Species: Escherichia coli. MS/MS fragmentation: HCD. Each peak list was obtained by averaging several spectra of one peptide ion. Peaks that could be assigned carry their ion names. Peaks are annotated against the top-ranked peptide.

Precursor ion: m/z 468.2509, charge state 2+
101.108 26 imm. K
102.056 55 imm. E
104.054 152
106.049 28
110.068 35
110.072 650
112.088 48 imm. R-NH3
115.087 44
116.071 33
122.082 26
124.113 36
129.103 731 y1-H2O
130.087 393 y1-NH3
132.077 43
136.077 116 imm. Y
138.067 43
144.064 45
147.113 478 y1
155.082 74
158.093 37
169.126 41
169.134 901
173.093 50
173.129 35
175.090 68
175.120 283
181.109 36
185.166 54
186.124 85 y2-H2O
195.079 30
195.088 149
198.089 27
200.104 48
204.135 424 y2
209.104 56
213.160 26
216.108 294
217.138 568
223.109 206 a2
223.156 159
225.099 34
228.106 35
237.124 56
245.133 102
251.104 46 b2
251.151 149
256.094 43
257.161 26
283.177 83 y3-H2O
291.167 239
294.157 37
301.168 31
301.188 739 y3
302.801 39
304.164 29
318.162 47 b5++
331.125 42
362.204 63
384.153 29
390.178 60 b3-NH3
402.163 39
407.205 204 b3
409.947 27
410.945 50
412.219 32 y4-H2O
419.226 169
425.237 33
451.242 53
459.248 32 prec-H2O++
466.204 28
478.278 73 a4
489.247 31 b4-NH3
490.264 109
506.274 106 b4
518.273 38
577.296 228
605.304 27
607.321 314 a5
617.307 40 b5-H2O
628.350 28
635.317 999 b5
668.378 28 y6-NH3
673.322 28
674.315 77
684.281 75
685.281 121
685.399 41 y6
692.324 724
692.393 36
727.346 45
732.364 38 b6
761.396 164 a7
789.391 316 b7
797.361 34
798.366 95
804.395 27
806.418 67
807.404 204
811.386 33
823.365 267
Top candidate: SYRVEPGK, probability 0.99
Explained intensity: 44%
Cleavages seen: 6 of 7
Protein match: Cell division protein YtfB (ytfB, P39310)
Location: 130-137
Organism: Escherichia coli
Order not fixed by the main ion series: S1-Y2